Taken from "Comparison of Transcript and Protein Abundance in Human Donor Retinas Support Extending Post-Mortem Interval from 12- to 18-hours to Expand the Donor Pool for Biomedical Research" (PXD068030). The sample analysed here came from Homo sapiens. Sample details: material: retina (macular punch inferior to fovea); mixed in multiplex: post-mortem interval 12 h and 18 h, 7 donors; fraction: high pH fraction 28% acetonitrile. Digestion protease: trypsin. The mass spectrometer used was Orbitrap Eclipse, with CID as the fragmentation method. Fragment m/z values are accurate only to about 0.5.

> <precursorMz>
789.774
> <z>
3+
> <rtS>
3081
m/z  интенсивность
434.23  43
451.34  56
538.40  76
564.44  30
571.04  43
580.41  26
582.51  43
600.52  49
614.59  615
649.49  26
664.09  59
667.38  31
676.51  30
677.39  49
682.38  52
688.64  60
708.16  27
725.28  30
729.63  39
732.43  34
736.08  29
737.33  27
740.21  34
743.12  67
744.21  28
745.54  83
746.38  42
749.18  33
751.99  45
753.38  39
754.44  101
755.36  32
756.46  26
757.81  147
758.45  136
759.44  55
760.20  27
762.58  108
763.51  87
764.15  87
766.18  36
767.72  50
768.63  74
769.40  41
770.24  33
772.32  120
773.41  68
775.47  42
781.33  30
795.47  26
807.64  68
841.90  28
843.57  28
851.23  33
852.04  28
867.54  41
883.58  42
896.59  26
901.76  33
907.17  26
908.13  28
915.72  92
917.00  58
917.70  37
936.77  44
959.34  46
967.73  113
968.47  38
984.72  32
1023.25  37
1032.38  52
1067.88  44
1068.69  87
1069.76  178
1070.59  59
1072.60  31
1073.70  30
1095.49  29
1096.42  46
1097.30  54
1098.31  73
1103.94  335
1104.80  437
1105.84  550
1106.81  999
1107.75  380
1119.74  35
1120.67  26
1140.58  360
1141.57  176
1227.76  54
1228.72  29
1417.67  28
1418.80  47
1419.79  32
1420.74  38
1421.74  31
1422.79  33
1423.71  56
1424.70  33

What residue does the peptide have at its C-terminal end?
K, that is, lysine.

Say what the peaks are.
451.34 → y1
538.40 → y2
667.38 → y3
754.44 → y4
883.58 → y5
1140.58 → y7
967.73 → y11^2
682.38 → b3
795.47 → b4
1227.76 → b5
614.59 → b5^2
915.72 → b10^2
755.36 → y4 M+1
1141.57 → y7 M+1
1228.72 → b5 M+1

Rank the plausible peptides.
(+304.21)-ETFLK(+304.21)PC(+57.02)ESESK(+304.21)
Certainty: 99%

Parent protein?
Formin-1 (FMN1, Q68DA7), residues 810 to 821.

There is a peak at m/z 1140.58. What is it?
Ion: y7. m/z: 1140.58. Corresponds to the last 7 residues (PCESESK), charge 1+.

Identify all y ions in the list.
y1, y2, y3, y4, y5, y7 and y11.